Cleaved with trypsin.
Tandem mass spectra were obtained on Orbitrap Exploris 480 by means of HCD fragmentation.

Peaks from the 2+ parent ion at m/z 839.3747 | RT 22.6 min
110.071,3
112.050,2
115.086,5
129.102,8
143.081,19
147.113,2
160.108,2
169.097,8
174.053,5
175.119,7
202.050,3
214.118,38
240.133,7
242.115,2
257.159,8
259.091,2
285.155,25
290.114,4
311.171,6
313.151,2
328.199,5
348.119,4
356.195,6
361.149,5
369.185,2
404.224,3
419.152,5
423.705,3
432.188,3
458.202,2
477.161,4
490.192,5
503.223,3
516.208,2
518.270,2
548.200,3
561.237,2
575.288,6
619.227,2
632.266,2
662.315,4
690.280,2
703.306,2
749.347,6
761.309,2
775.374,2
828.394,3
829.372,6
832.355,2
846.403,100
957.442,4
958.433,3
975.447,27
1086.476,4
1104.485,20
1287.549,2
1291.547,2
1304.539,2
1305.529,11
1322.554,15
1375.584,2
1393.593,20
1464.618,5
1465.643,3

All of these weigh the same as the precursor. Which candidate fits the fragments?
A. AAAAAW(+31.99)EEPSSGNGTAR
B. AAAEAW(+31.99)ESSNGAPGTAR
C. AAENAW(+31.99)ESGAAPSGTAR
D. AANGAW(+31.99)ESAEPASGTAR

Answer A: AAAAAW(+31.99)EEPSSGNGTAR. Per candidate, the matched b and y ions number 18 for A, 7 for B, 3 for C and 3 for D.

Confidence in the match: 0.90
Identified fragments:
y1 175.12
y4 404.22
y5 518.27
y6 575.29
y7 662.32
y8 749.35
y9 846.40
y9++ 423.71
y10 975.45
y11 1104.49
y12 1322.55
y13 1393.59
y14 1464.62
b2 143.08
b3 214.12
b4 285.16
b5 356.20
b7 703.31
y9-H2O 828.39
y9-NH3 829.37
y10-H2O 957.44
y11-H2O 1086.48
y12-H2O 1304.54
y12-NH3 1305.53
y13-H2O 1375.58
a2 115.09
a4 257.16
a5 328.20
int(EE) 259.09
int(AW(+31.99)) 290.11
int(W(+31.99)E) 348.12
int(AAW(+31.99)) 361.15
int(AW(+31.99)E) 419.15
int(AAAW(+31.99)) 432.19
int(W(+31.99)EE) 477.16
int(AAW(+31.99)E) 490.19
int(AW(+31.99)EE) 548.20